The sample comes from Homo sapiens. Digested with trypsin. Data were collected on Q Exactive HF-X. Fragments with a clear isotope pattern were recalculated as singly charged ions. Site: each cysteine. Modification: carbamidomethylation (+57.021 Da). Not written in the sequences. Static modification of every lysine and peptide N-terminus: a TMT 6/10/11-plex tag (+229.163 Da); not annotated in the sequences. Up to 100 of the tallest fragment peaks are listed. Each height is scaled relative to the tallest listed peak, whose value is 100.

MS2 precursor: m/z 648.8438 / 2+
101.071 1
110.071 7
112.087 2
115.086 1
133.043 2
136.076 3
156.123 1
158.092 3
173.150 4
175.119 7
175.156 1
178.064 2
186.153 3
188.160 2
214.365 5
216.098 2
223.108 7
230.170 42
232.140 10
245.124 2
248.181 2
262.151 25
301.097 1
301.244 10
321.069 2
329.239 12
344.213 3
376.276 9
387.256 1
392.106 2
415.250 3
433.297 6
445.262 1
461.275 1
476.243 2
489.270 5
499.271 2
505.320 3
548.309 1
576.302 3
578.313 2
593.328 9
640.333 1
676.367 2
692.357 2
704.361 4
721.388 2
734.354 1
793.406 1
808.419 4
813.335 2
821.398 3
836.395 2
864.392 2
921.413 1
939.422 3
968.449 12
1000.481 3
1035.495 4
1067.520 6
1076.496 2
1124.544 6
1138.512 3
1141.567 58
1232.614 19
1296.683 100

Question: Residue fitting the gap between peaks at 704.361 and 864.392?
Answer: The difference is 160.031, which corresponds to cysteine (C) with carbamidomethylation, residue mass 160.031.

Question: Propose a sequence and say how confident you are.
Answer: VCSQCGK
How sure: 0.99
Competing matches: none found

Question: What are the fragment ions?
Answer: 101.071 = immonium Q, 133.043 = immonium C(cam), 230.170 = tag ion, 301.244 = a1, 329.239 = b1, 376.276 = y1, 433.297 = y2, 461.275 = a2, 489.270 = b2, 548.309 = a3, 576.302 = b3, 593.328 = y3, 640.333 = precursor-NH3²⁺, 676.367 = a4, 704.361 = b4, 721.388 = y4, 808.419 = y5, 836.395 = a5, 864.392 = b5, 921.413 = b6, 968.449 = y6, 1296.683 = precursor

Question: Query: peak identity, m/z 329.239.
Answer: Ion: b1. m/z: 329.239. Corresponds to the first residue (V), charge 1+.

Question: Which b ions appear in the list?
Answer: b1, b2, b3, b4, b5 and b6.

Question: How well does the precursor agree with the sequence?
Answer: Theoretical m/z = 648.8439, thus error = -0.1 ppm.

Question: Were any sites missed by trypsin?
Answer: None were missed.